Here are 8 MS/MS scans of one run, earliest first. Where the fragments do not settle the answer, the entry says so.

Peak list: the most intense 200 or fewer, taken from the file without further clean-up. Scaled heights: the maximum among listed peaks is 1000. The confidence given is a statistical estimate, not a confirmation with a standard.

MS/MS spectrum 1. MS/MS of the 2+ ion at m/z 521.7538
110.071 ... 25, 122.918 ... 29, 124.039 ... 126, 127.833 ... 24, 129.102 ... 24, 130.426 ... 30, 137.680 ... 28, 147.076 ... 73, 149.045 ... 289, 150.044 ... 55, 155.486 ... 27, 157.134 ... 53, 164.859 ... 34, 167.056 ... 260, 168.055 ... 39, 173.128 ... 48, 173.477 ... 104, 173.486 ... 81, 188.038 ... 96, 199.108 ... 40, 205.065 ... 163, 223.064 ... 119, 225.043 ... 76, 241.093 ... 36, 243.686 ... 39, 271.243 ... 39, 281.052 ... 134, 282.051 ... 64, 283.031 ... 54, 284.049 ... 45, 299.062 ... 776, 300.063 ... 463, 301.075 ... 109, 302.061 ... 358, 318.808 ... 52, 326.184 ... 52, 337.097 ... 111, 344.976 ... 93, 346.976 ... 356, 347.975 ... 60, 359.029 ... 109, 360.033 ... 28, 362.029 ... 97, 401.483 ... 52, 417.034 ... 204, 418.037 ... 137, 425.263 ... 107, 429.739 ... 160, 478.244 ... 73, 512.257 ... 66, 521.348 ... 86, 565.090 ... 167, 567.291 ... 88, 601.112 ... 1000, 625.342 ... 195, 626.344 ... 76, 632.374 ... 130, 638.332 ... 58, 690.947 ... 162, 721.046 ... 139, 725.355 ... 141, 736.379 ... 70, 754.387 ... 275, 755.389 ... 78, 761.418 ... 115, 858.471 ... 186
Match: GM[Oxidation]ISAGPSHVA (high, 90%)
Annotation: [(205.065, "b2"), (725.355, "y8"), (567.291, "y6"), (638.332, "y7"), (326.184, "y3"), (110.071, "H immonium")]

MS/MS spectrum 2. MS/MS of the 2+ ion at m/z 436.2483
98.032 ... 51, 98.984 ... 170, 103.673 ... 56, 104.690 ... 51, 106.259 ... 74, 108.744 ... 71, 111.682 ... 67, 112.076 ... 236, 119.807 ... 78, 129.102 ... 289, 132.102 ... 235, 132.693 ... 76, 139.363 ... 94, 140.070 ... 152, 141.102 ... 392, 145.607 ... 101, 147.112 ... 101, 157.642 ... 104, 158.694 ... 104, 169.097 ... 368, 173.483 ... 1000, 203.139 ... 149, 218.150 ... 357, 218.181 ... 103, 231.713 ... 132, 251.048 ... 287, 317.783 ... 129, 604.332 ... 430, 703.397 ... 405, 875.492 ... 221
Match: no confident match

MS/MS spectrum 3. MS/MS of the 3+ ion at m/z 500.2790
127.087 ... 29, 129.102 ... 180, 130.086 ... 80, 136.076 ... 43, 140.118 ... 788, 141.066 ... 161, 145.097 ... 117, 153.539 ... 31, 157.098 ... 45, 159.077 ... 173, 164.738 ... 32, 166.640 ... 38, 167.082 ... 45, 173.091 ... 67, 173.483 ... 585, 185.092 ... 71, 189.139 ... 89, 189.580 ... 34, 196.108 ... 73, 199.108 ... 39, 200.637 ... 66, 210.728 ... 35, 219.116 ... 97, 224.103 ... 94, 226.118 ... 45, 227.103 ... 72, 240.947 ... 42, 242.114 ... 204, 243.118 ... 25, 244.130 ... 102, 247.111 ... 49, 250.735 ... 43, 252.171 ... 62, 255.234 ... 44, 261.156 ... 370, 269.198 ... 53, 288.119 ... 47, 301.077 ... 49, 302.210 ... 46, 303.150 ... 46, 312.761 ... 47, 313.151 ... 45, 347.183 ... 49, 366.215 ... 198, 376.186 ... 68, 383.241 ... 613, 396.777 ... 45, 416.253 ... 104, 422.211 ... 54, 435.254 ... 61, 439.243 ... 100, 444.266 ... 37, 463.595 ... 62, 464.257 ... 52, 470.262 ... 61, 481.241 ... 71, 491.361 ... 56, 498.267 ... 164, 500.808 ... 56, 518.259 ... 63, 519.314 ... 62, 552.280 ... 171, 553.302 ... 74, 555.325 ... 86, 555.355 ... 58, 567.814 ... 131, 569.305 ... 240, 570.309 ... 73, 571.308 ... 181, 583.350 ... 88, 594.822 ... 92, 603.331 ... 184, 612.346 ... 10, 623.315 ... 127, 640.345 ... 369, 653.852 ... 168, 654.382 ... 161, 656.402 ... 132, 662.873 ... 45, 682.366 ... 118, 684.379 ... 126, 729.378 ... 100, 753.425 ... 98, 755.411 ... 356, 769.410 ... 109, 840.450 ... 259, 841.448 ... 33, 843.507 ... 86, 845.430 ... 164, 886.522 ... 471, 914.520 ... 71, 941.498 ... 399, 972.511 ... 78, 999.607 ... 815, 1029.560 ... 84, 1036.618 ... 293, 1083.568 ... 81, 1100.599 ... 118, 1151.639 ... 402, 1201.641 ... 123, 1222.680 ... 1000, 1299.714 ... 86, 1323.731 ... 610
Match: no confident match

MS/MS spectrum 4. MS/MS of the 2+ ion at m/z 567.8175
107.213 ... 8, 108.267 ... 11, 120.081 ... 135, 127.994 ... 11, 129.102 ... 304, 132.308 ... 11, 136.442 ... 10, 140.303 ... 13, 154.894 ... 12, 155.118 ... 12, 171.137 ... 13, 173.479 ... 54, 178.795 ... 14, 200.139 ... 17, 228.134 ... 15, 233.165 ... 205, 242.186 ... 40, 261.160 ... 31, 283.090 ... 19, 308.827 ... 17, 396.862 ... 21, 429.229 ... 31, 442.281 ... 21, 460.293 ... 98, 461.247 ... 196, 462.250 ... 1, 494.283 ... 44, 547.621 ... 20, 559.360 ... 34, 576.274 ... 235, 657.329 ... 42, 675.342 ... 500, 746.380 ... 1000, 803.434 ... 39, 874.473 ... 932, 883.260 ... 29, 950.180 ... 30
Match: FLKAVDTNRA (very high, 99%)
Annotation: [(746.380, "y7"), (874.473, "y8"), (675.342, "y6"), (576.274, "y5"), (233.165, "a2"), (461.247, "y4"), (120.081, "F immonium"), (460.293, "b4"), (494.283, "y9^2"), (657.329, "y6-H2O"), (242.186, "LK internal"), (559.360, "b5"), (429.229, "y8-NH3^2"), (261.160, "b2"), (442.281, "b4-H2O"), (200.139, "KA internal"), (462.250, "y4 isotope")]

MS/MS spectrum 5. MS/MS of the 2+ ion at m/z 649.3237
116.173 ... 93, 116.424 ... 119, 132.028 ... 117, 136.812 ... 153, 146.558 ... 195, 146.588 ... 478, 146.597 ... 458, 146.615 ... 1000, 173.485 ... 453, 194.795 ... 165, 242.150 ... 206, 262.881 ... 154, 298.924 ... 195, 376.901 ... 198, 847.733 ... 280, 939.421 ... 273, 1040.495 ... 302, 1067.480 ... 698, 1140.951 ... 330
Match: no confident match

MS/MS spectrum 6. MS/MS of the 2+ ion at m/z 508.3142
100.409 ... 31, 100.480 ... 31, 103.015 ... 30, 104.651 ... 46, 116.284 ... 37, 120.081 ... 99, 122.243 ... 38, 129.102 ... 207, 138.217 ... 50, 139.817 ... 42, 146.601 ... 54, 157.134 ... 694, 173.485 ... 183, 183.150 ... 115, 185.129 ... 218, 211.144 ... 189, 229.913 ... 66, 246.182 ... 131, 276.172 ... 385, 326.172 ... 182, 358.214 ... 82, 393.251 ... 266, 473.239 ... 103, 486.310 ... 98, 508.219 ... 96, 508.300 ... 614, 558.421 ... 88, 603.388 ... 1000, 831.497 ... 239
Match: no peptide assigned

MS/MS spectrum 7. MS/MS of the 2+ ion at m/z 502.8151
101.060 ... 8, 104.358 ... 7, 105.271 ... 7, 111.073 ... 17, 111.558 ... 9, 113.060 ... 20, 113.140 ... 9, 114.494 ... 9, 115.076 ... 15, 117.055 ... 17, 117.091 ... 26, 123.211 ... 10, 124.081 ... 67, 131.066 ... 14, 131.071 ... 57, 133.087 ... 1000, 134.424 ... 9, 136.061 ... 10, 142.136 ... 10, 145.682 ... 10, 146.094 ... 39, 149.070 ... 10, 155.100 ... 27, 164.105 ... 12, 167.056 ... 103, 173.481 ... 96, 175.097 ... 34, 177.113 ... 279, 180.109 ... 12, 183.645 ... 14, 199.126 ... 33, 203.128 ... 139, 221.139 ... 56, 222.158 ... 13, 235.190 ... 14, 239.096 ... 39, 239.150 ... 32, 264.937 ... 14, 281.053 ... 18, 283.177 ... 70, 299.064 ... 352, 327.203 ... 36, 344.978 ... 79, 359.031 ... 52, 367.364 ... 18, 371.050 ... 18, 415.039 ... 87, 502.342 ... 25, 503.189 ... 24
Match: no confident match

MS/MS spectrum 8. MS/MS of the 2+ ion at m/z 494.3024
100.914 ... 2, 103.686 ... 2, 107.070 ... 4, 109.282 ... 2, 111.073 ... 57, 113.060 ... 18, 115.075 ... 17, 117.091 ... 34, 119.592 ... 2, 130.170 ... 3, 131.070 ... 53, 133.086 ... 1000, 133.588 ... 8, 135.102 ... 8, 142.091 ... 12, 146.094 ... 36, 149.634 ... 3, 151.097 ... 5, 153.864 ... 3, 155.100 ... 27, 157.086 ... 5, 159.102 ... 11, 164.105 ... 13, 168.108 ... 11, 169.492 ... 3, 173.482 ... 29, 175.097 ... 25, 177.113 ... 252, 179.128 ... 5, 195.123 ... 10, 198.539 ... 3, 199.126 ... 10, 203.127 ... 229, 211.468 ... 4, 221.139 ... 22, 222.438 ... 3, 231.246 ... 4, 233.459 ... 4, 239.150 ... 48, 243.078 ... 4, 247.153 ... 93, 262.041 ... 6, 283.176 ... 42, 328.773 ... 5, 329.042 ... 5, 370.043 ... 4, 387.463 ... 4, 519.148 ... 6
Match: no confident match

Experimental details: Organism: Homo sapiens. The study characterises the HLA class I immunopeptidome of an Ewing sarcoma cell line expressing HLA-A*02:01 to find presented epitopes of the tumour-associated antigen LOXHD1. Cells were analysed before and after interferon gamma exposure, and the eluted peptides were fractionated into pools before LC-MS. Sample conditions: run type: fraction series; strain: SK-N-MC expressing HLA-A*02:01; material: cells; health: Ewing sarcoma; treatment: untreated; extract: HLA class I peptides (bb7.2 immunoprecipitation); fraction: 2. No protease was used to prepare these peptides. What were the spectra measured on? Orbitrap Fusion.